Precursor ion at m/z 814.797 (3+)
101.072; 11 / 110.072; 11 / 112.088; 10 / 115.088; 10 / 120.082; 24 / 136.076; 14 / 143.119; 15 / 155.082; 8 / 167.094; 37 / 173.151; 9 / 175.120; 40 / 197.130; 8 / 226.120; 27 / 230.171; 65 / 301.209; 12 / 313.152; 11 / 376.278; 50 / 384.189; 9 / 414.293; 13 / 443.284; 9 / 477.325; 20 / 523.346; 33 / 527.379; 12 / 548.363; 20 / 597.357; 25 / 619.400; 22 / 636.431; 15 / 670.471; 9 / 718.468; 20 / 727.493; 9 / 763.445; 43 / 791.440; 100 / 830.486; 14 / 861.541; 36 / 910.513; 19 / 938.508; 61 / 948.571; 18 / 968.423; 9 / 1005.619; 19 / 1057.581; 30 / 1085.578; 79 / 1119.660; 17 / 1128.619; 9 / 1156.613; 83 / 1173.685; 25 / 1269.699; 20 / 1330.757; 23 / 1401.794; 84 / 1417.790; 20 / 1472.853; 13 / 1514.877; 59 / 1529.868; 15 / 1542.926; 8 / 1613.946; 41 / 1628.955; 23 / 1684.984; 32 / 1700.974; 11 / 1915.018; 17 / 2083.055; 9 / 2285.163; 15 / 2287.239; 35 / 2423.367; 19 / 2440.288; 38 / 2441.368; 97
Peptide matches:
* [TMT6plex]-VNPGH[Carbamidomethyl]FFALPQSPQIFK[TMT6plex] | 0.75
Neutral mass: 2441.369 Da
What each peak is: b_5 = 791.44 | b_8 = 1156.61 | b_7 = 1085.58 | intact tag = 230.17 | b_6 = 938.51 | y_1 = 376.28 | a_5 = 763.45 | y_5 = 861.54 | y_2 = 523.35 | y_16(2+) = 1057.58 | b_4 = 597.36 | y_8 = 1173.69 | imm. F = 120.08 | y_3-17 = 619.40 | b_9 = 1269.70 | a_6 = 910.51 | y_6 = 948.57 | y_3 = 636.43 | imm. H = 110.07 | int. PQS = 313.15 | imm. Q = 101.07 | a_8 = 1128.62 | b_2 = 443.28

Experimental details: This one is from Cupriavidus necator H16. Sample conditions: strain: H16; material: cells. The protease used was trypsin. MS instrument: Q Exactive. Fragment peaks have been charge-reduced to 1+ wherever their charge could be determined.